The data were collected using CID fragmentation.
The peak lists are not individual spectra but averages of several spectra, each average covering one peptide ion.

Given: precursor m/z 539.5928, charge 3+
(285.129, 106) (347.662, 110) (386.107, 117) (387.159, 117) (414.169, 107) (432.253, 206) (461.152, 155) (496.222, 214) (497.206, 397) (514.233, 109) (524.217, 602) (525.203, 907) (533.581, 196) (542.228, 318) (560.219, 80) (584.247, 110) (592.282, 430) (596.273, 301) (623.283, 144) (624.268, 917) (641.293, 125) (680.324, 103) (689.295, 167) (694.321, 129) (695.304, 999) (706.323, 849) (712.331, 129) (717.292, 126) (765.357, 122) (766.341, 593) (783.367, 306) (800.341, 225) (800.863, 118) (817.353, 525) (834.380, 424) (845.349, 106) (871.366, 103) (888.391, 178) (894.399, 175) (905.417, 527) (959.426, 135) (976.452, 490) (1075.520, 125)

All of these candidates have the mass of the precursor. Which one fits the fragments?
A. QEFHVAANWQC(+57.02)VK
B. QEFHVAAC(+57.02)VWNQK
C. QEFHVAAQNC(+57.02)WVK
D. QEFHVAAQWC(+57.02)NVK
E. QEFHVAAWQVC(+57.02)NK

Answer C: QEFHVAAQNC(+57.02)WVK. b and y ions matched: 9 for A, 9 for B, 12 for C, 10 for D and 9 for E.

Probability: 99%
Identified fragments: 432.25 y3, 592.28 y4, 706.32 y5, 834.38 y6, 905.42 y7, 976.45 y8, 1075.52 y9, 680.32 y11^2+, 542.23 b4, 641.29 b5, 712.33 b6, 783.37 b7, 689.30 y5-17, 817.35 y6-17, 888.39 y7-17, 959.43 y8-17, 387.16 b3-18, 524.22 b4-18, 525.20 b4-17, 623.28 b5-18, 624.27 b5-17, 694.32 b6-18, 695.30 b6-17, 347.66 b6-18^2+, 765.36 b7-18, 766.34 b7-17, 894.40 b8-17, 584.25 b10-18^2+, 514.23 a4, 533.58 precursor-18^3+, 285.13 int FH, 414.17 int EFH, 461.15 int NC(+57.02)W, 560.22 int NC(+57.02)WV